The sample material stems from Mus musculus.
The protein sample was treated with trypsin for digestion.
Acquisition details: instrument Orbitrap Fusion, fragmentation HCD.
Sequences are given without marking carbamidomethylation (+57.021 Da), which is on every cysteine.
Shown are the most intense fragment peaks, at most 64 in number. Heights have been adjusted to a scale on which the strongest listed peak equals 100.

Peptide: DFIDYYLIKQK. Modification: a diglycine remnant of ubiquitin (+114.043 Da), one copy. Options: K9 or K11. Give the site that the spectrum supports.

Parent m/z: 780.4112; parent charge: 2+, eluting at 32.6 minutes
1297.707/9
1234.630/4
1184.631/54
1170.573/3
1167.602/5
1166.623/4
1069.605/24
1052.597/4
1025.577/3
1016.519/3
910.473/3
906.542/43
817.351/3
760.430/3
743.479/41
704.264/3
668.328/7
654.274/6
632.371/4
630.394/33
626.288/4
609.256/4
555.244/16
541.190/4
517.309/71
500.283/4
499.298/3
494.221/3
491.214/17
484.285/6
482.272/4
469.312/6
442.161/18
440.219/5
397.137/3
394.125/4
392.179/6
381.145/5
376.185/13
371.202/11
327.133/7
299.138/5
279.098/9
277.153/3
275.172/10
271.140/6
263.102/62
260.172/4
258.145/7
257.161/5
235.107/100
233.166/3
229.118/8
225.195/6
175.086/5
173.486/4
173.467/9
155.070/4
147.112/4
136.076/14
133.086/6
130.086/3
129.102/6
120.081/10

Assigned site K9: DFIDYYLIK[GG]QK. For y(1)+ at 147.112 and y(2)+ at 275.172, K9 gives a match and placement on K11 gives none.

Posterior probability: 99%
Interpreted peaks: 120.081 = imm. F, 129.102 = y(1)-H2O+, 130.086 = y(1)-NH3+, 136.076 = imm. Y, 147.112 = y(1)+, 229.118 = internal ID, 235.107 = a(2)+, 257.161 = y(2)-H2O+, 258.145 = y(2)-NH3+, 263.102 = b(2)+, 275.172 = y(2)+, 277.153 = internal YL, 279.098 = internal DY, 299.138 = internal YY-CO, 327.133 = internal YY, 371.202 = internal K[GG]Q, 376.185 = b(3)+, 392.179 = internal IDY, 440.219 = internal YYL, 442.161 = internal DYY, 469.312 = internal LIK[GG], 484.285 = internal IK[GG]Q, 491.214 = b(4)+, 499.298 = y(3)-H2O+, 500.283 = y(3)-NH3+, 517.309 = y(3)+, 555.244 = internal IDYY, 630.394 = y(4)+, 654.274 = b(5)+, 743.479 = y(5)+, 906.542 = y(6)+, 1069.605 = y(7)+, 1166.623 = y(8)-H2O+, 1167.602 = y(8)-NH3+, 1184.631 = y(8)+, 1297.707 = y(9)+